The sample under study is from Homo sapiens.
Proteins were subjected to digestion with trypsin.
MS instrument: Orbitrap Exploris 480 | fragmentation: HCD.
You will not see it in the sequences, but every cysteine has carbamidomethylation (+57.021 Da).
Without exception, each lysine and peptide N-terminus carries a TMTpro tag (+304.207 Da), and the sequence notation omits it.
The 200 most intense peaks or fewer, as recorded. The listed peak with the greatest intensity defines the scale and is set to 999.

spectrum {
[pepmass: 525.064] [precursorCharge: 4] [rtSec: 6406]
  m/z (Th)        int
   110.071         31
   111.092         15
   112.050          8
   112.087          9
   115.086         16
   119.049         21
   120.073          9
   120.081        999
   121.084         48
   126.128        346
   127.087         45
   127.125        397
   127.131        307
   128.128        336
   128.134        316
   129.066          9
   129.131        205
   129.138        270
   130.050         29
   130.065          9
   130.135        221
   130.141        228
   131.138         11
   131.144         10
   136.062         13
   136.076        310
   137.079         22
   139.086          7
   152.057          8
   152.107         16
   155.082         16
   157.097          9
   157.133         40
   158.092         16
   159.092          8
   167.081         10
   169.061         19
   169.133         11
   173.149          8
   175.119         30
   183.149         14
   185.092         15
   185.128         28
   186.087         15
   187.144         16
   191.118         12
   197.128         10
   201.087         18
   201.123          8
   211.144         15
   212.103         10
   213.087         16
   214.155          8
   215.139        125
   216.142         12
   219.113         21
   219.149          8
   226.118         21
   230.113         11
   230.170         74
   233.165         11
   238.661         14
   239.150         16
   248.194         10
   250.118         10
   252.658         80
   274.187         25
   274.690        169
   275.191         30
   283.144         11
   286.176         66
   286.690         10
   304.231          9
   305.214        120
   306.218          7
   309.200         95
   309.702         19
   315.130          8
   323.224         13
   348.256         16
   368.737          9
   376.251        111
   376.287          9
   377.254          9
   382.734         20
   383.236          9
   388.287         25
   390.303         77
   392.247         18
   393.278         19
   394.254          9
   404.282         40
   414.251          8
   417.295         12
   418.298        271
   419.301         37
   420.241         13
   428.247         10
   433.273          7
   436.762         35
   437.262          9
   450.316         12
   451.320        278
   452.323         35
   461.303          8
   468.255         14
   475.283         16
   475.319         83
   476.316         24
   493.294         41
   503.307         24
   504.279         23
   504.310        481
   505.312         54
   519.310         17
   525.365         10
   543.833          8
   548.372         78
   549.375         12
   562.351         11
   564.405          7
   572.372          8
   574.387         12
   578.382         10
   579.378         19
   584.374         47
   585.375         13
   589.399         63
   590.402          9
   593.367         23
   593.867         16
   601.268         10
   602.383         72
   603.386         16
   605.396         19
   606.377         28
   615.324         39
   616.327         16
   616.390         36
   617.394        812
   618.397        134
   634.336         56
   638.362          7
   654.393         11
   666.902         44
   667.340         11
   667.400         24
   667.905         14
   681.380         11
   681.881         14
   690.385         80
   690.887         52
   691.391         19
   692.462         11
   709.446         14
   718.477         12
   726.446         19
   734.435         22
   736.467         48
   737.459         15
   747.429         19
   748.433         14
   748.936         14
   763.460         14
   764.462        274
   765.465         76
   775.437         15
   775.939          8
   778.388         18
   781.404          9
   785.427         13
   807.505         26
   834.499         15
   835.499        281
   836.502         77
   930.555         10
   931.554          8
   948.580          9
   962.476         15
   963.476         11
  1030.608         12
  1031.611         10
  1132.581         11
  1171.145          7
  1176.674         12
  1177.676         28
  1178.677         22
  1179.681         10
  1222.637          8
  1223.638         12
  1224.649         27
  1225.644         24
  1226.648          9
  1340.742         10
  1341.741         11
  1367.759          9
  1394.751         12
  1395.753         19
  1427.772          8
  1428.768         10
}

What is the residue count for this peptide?
The peptide has 13 residues.

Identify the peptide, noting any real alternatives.
LPSYFVRPDLGPK
ID confidence: secure

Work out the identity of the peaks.
F immonium = 120.081, tag reporter = 127.125, tag reporter = 126.128, tag reporter = 128.128, tag reporter = 128.134, Y immonium = 136.076, tag reporter = 127.131, y1 = 451.320, b1 = 418.298, tag reporter = 129.138, tag reporter = 130.141, tag reporter = 130.135, tag reporter = 129.131, y2^2+ = 274.690, intact tag = 305.214, b9^2+ = 690.385, y2 = 548.372, a1 = 390.303, b3 = 602.383, b9^2+ isotope = 690.887, F immonium isotope = 121.084, b3-H2O = 584.374, y9^2+ = 666.902, b1 isotope = 419.301, y1 isotope = 452.323, y2^2+ isotope = 275.191, y9^2+ isotope = 667.400, y8^2+ = 593.367, Y immonium isotope = 137.079, b9^2+ 2nd isotope = 691.391, b4-H2O = 747.429, y3 = 605.396, b3 isotope = 603.386, y8^2+ isotope = 593.867, b11^2+ = 775.437, b4-H2O isotope = 748.433, y9^2+ 2nd isotope = 667.905, int. VRPD = 468.255, b9-H2O^2+ isotope = 681.881, b3-H2O isotope = 585.375, y4 = 718.477, y2 isotope = 549.375, a3 = 574.387, tag reporter = 131.138, b9-H2O^2+ = 681.380, tag reporter = 131.144, y6 = 930.555, R-NH3 immonium = 112.087, y7^2+ = 543.833, y6 isotope = 931.554, b11^2+ isotope = 775.939, intact tag isotope = 306.218

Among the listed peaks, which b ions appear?
b1, b3, b9 and b11.